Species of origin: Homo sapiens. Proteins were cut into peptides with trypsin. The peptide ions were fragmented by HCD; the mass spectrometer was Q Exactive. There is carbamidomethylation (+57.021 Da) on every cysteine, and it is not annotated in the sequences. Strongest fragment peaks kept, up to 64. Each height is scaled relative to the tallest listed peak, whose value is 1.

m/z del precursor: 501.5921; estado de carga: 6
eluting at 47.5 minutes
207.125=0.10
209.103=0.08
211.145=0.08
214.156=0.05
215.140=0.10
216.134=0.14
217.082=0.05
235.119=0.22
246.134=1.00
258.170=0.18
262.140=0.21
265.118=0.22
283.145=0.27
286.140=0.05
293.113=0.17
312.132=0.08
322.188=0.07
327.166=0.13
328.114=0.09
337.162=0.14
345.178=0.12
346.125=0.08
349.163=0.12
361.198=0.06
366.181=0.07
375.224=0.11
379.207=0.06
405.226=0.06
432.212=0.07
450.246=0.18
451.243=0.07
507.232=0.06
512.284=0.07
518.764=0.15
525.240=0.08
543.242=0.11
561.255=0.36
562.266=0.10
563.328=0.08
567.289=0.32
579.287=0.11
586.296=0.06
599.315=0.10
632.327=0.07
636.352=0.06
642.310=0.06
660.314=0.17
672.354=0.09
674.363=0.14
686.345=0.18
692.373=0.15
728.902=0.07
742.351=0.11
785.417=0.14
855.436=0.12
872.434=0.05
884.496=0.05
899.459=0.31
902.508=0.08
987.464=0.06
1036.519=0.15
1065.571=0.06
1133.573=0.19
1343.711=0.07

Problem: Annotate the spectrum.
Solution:
216.134,b2
262.140,y2
312.132,int SSH
322.188,int LAH
327.166,b3-H2O
328.114,int ESE-H2O
337.162,int AHQ
345.178,b3
346.125,int ESE
349.163,int PHN
366.181,int HLD
375.224,y3
379.207,int HQL
432.212,b4
450.246,int LAHQ
512.284,y4
518.764,y9²⁺
543.242,b5-H2O
561.255,b5
567.289,y10²⁺
599.315,y5
632.327,a6
642.310,b11²⁺
660.314,b6
672.354,y12²⁺
686.345,y6
728.902,y13²⁺
785.417,y7
899.459,y8
1036.519,y9
1133.573,y10
1343.711,y12

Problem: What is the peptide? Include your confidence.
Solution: SKESEVFYELAHQLPLPHNVSSHLDK, high, 99%

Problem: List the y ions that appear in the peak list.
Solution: y2, y3, y4, y5, y6, y7, y8, y9, y10, y12 and y13.